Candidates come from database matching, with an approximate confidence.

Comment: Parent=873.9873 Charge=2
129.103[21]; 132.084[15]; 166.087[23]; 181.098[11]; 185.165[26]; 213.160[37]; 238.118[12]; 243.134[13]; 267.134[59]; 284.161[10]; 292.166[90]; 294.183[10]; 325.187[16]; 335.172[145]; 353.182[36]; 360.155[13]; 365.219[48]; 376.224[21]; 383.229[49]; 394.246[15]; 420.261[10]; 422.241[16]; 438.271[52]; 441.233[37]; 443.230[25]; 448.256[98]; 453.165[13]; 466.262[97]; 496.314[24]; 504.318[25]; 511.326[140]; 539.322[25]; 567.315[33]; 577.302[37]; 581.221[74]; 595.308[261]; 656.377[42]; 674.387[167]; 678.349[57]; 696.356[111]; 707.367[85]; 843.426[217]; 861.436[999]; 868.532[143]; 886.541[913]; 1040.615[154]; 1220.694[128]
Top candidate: IVYKPVSVPGPTLETF
ID confidence: fairly high, 90%
Modified residues: none
Elemental formula: C84H131N17O23
Precursor mass error: -0.2 ppm
Explained intensity: 69%
From protein: Collagen alpha-1(XIV) chain (COL14A1, Q05707)
Measured neutral mass: 1745.960 Da
Cleavage: one end was not made by the enzyme
Order not fixed by the main ion series: I1-V2, P5-V8, P9-G10, P11-E14
Annotation: 861.436 y8, 886.541 b8, 595.308 internal PGPTLE, 843.426 y8-H2O, 1040.615 b10, 868.532 b8-H2O, 292.166 internal YK, 707.367 y6, 267.134 y2, 383.229 internal PVSV, 441.233 internal PTLE, 213.160 b2, 353.182 internal PGPT, 185.165 a2, 504.318 b4, 166.087 y1, 376.224 b3, 243.134 internal LE, 284.161 internal PVS

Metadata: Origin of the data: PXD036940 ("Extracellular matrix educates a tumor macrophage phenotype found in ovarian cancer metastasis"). The sample was prepared from Homo sapiens. The study asks whether the tumor extracellular matrix directly educates tumor-associated macrophage phenotypes in ovarian cancer omental metastasis. Patient metastatic tissues were decellularized, and their ECM composition was profiled by ECM-focused proteomics; these profiles were grouped into ECM composition groups and related to disease score and immune cell counts. Monocytes were then cultured on the decellularized tissues. Proteins were proteolysed with trypsin. Instrument: Q Exactive.